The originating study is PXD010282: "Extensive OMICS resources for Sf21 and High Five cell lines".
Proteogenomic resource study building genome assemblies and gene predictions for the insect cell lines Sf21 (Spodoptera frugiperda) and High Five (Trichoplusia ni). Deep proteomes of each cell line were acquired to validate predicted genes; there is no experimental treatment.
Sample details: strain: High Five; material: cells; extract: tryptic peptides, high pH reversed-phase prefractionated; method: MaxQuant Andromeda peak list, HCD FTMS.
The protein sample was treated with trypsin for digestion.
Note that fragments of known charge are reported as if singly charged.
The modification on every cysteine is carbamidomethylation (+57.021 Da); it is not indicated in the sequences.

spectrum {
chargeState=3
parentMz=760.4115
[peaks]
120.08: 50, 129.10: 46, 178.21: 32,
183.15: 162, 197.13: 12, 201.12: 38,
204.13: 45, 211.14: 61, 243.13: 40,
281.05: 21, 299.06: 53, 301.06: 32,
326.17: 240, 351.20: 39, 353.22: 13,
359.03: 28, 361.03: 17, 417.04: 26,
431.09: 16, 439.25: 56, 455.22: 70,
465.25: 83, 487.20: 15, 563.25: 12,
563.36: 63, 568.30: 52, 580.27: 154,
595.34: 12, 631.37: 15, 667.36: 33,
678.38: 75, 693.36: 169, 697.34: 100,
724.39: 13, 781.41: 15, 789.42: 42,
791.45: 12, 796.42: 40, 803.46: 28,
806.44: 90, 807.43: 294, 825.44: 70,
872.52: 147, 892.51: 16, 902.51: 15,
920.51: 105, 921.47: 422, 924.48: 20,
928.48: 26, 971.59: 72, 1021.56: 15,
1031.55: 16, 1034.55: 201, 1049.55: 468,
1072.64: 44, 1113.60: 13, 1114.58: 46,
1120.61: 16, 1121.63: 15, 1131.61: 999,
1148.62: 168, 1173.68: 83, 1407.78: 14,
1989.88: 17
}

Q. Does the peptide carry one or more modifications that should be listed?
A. Yes, it carries cyclisation to pyroglutamate on the N-terminus.

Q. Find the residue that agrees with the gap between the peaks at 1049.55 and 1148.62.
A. The gap equals 99.07 and corresponds to valine (V), which has a residue mass of 99.07.

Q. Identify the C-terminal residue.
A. K = lysine.

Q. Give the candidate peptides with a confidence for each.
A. (-17.03)-QLKPIDELEVPLDLLDNFGK [confident]

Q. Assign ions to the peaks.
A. [(120.08, "imm. F"), (129.10, "y1-H2O+"), (183.15, "PI-CO internal"), (197.13, "a2+"), (204.13, "y2+"), (211.14, "PI internal"), (243.13, "EL internal"), (326.17, "PID internal"), (351.20, "y3+"), (353.22, "b3+"), (439.25, "LEVP internal"), (455.22, "PIDE internal"), (465.25, "y4+"), (487.20, "DELE internal"), (563.25, "y5-NH3+"), (563.36, "b5+"), (568.30, "PIDEL internal"), (580.27, "y5+"), (667.36, "PLDLLD internal"), (678.38, "b6+"), (693.36, "y6+"), (697.34, "PIDELE internal"), (789.42, "b7-H2O+"), (806.44, "y7+"), (807.43, "b7+"), (902.51, "b8-H2O+"), (920.51, "b8+"), (921.47, "y8+"), (1021.56, "a9+"), (1031.55, "b9-H2O+"), (1034.55, "y9+"), (1049.55, "b9+"), (1113.60, "y10-H2O+"), (1114.58, "y10-NH3+"), (1131.61, "y10+"), (1148.62, "b10+")]

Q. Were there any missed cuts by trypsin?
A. Missed sites: 0.